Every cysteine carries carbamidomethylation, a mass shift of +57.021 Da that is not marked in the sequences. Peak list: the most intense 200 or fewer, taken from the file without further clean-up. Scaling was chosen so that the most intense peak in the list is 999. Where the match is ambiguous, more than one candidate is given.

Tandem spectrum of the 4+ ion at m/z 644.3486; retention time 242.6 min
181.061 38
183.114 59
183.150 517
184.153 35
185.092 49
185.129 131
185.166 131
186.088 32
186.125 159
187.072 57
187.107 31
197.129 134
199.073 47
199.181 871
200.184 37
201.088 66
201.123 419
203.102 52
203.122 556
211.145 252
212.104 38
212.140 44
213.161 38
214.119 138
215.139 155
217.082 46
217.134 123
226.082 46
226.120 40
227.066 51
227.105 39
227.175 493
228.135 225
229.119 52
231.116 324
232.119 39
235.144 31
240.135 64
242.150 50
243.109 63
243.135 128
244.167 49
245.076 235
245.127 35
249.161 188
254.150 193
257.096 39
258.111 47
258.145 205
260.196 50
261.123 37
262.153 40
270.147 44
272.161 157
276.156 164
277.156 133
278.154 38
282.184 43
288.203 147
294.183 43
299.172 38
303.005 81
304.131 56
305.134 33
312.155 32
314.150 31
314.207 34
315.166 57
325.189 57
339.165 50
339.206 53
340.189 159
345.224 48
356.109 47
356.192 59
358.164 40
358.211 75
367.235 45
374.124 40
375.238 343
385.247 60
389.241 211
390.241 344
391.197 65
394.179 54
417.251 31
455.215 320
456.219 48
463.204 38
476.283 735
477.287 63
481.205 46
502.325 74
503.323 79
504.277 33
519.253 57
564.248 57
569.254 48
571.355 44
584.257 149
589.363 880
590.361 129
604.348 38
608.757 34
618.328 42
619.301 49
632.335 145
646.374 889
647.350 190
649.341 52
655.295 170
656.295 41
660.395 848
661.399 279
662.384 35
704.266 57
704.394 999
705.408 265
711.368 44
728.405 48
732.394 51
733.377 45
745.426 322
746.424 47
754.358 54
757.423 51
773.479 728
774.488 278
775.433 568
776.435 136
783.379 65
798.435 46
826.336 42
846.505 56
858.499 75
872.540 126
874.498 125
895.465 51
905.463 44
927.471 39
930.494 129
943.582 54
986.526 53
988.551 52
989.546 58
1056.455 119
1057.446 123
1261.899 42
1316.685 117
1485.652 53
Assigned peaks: 288.20 = y2, 315.17 = SLN internal, 356.19 = LNQ internal, 358.21 = y3-NH3, 375.24 = y3, 390.24 = IYL internal, 391.20 = YLN internal, 476.28 = y4, 477.29 = y4 M+1, 519.25 = YLNQ internal, 571.36 = y5-H2O, 589.36 = y5, 590.36 = y5 M+1, 704.39 = y6, 757.42 = y7-H2O, 775.43 = y7, 776.44 = y7 M+1, 874.50 = y8, 988.55 = y9, 989.55 = y9 M+1
Assignment: [+43.0058]-IIYLNQLLQEDSLNVADLTSLR
Conf.: 90%
Modifications: carbamylation on the N-terminus
Elemental formula: C113H188N30O38
Calculated monoisotopic mass: 2573.3701 Da
Precursor mass error: -1.9 ppm
Share of listed intensity explained: 24%
Protein: Proteasome activator complex subunit 2 (PSME2, Q9UL46)
Organism: Homo sapiens
Observed mass: 2573.365 Da

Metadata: organism=Homo sapiens. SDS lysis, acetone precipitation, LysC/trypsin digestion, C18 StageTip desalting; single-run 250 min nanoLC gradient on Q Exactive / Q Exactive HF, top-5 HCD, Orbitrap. Sample conditions: material: cell line; strain: OVCAR5. Peptides were generated by digestion with trypsin. Which fragmentation method? HCD.